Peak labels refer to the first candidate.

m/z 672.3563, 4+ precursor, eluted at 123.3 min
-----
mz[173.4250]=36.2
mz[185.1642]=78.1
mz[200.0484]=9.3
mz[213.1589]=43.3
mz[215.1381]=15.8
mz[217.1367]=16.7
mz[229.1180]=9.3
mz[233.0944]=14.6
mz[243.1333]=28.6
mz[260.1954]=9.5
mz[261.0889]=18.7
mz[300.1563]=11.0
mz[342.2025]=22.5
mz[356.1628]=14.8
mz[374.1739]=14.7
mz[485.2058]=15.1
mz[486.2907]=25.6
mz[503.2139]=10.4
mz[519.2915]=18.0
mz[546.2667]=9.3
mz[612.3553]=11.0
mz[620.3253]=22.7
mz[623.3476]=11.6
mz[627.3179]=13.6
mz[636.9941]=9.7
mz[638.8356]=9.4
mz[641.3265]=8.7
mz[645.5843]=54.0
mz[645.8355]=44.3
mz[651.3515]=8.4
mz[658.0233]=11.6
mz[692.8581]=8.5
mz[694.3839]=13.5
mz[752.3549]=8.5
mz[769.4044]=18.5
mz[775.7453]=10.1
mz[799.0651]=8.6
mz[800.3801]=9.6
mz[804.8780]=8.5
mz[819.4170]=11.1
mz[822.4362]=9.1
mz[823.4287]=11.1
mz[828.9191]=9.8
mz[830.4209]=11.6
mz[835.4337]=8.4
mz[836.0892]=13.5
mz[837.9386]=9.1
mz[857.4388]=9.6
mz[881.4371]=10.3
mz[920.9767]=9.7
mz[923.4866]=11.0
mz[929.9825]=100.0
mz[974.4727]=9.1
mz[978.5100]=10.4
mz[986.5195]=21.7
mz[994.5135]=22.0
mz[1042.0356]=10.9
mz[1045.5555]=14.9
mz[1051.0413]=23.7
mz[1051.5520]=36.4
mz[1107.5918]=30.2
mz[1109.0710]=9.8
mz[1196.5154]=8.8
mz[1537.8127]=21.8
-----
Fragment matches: 260.20 y2 +LK, 486.29 y4 +PE, 623.35 y5 +H, 694.38 y6 +A, 822.44 y7 +Q, 923.49 y8 +T, 994.51 y9 +A, 1537.81 y13, 769.40 y13^2+, 837.94 y14^2+ +H, 929.98 y16^2+ +PS, 620.33 y16^3+, 986.52 y17^2+ +I, 658.02 y17^3+, 1051.04 y18^2+ +E, 1107.59 y19^2+ +I, 213.16 b2 +IV, 342.20 b3 +E, 920.98 y16-H2O^2+, 1042.04 y18-H2O^2+, 185.16 a2, 215.14 int(IE-CO), 229.12 int(VE), 233.09 int(EM-CO), 243.13 int(IE), 261.09 int(EM), 356.16 int(EMI-H2O), 374.17 int(EMI), 503.21 int(EMIE), 1051.55 y18^2+ isotope
ID: IVEMIEIPSHPWFIATQAHPELK (confidence 99%)
Calculated monoisotopic mass: 2685.3989 Da; Precursor error: -1.0 ppm; Intensity explained: 60%; Cleavages seen: 15 of 22; Source protein: CTP synthase (pyrG, A0ABV1DC87); Protein positions: 490-512; Precursor neutral mass: 2685.396 Da; Order not shown by the fragments: I1-V2, P8-S9, P11-I14, P20-E21, L22-K23

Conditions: Experimental condition: material: cell lysate; treatment: vehicle (DMSO); time: 4 h. enzyme=trypsin. The peptides were measured on Orbitrap Fusion.